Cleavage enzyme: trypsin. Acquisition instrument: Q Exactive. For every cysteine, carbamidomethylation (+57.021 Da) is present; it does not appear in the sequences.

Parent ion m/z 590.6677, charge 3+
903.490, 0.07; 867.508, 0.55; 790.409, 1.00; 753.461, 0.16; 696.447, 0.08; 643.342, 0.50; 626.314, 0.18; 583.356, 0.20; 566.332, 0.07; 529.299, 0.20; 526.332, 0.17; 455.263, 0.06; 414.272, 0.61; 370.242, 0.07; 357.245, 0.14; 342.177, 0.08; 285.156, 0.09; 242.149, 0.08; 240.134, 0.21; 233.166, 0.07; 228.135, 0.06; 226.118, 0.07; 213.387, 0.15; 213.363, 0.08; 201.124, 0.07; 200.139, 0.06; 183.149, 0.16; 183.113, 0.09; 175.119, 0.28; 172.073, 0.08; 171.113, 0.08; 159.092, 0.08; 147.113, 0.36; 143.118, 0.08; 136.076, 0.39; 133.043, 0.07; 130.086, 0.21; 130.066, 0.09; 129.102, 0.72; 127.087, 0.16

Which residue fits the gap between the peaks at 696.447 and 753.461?
With a residue mass of 57.021, glycine (G) matches the gap of 57.014.

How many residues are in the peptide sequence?
Length: 17 residues.

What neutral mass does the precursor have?
1768.981 Da, which is the difference m/z − 1.00728 multiplied by 3.

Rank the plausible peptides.
  KIQGVGLGNIFNDGPIK: almost certain

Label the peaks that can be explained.
y1-H2O	129.102
y1-NH3	130.086
int(GL-CO)	143.118
y1	147.113
int(GL)	171.113
int(GN)	172.073
int(NI-CO)	200.139
int(NI)	228.135
int(IQ)	242.149
int(QGV)	285.156
int(QGVG)	342.177
y3	357.245
b3	370.242
y4	414.272
b5	526.332
y5	529.299
b6-NH3	566.332
b6	583.356
y6-NH3	626.314
y6	643.342
b7	696.447
b8	753.461
y7	790.409
b9	867.508
y8	903.490